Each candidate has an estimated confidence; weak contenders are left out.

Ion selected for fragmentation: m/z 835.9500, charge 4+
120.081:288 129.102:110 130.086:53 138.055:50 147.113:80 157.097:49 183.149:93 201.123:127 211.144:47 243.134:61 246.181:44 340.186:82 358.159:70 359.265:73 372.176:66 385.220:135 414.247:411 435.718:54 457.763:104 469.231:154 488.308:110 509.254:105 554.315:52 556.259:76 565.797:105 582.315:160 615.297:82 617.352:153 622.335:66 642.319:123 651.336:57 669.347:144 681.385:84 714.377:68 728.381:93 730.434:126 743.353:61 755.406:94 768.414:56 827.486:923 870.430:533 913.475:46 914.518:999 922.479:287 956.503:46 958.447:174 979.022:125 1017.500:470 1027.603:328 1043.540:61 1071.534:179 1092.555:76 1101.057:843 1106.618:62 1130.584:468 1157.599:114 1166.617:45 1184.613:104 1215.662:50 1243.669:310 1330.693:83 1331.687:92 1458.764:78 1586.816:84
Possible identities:
1. RLDQELDFILSQQKELEDLLSPLEELVK 0.99
Modifications: none; Chemical formula: C149H246N36O50; Precursor mass error: -3.1 ppm; Intensity explained: 86%; Bonds covered: 23 of 27; Protein's organism: Homo sapiens; Stretches of unproven order: R1-D3, Q4-E5, K14-E15
Fragment ions: immonium F (120.081); y1-H2O (129.102); y1-NH3 (130.086); y1 (147.113); internal PL-CO (183.149); internal LS (201.123); internal PL (211.144); internal EL (243.134); y2 (246.181); internal PLE (340.186); internal ELD (358.159); y3 (359.265); internal ELE (372.176); b3 (385.220); y7++ (414.247); b7++ (435.718); y8++ (457.763); internal PLEE (469.231); y4 (488.308); b8++ (509.254); b9++ (565.797); internal PLEEL (582.315); y5 (617.352); b10++ (622.335); b5 (642.319); internal PLEELV (681.385); y6 (730.434); b6 (755.406); y7 (827.486); b7 (870.430); b15-H2O++ (913.475); y8 (914.518); b15++ (922.479); b16++ (979.022); b8 (1017.500); y9 (1027.603); b17++ (1043.540); b18++ (1101.057); b9 (1130.584); b19++ (1157.599); b10 (1243.669); b11 (1330.693); b11 M+1 (1331.687); b12 (1458.764); b13 (1586.816)

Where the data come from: Taxon: Homo sapiens. Proteins were digested with trypsin. The fragments were produced by HCD.